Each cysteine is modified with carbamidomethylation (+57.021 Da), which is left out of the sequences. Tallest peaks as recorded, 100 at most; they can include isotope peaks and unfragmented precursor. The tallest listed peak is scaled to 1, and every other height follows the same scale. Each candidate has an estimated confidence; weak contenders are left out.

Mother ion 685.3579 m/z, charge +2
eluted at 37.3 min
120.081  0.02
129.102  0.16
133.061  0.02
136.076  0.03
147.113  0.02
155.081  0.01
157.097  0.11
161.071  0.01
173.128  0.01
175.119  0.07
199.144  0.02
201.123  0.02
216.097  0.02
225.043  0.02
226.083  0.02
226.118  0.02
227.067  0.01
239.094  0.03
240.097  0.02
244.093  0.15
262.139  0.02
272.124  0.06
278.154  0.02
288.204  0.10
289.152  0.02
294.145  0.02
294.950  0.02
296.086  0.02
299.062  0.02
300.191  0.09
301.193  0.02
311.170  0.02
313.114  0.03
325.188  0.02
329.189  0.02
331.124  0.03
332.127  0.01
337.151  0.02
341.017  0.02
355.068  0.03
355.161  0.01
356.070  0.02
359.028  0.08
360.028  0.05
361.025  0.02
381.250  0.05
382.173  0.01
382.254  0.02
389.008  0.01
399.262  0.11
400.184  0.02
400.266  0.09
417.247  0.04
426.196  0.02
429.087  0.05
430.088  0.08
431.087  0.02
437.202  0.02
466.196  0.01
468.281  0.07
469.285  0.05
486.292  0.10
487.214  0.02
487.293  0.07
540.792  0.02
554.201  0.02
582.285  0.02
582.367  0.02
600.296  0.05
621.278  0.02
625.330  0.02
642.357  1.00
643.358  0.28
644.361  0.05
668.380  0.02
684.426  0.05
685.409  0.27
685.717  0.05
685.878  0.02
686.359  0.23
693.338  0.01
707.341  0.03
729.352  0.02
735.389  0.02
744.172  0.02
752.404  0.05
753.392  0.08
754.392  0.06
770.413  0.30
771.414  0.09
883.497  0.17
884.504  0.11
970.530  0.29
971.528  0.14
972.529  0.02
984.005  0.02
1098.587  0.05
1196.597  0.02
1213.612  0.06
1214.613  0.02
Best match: GVDQSLQPQELR, probability 0.99
Modified residues: none; Elemental formula: C57H96N18O21; Calculated monoisotopic mass: 1368.6997 Da; Neutral mass: 1368.701 Da; Order not fixed by the main ion series: G1-V2, P8-Q9
Marked peaks:
* 129.102 = a_2
* 157.097 = b_2
* 173.128 = internal SL-CO
* 175.119 = y_1
* 201.123 = internal SL
* 216.097 = internal QS
* 226.118 = internal QP
* 244.093 = internal DQ
* 272.124 = b_3
* 288.204 = y_2
* 313.114 = internal DQS-H2O
* 331.124 = internal DQS
* 332.127 = internal DQS iso1
* 337.151 = internal PQE-H2O
* 355.161 = internal PQE
* 382.173 = b_4-H2O
* 400.184 = b_4
* 417.247 = y_3
* 487.214 = b_5
* 540.792 = y_9-H2O++
* 582.285 = b_6-H2O
* 600.296 = b_6
* 625.330 = y_5-NH3
* 642.357 = y_5
* 643.358 = y_5 iso1
* 644.361 = y_5 iso2
* 752.404 = y_6-H2O
* 753.392 = y_6-NH3
* 754.392 = y_6-NH3 iso1
* 770.413 = y_6
* 771.414 = y_6 iso1
* 883.497 = y_7
* 884.504 = y_7 iso1
* 970.530 = y_8
* 971.528 = y_8 iso1
* 972.529 = y_8 iso2
* 1098.587 = y_9
* 1196.597 = y_10-NH3
* 1213.612 = y_10
* 1214.613 = y_10 iso1

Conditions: The biological material was derived from Homo sapiens. The experiment used HCD for fragmentation.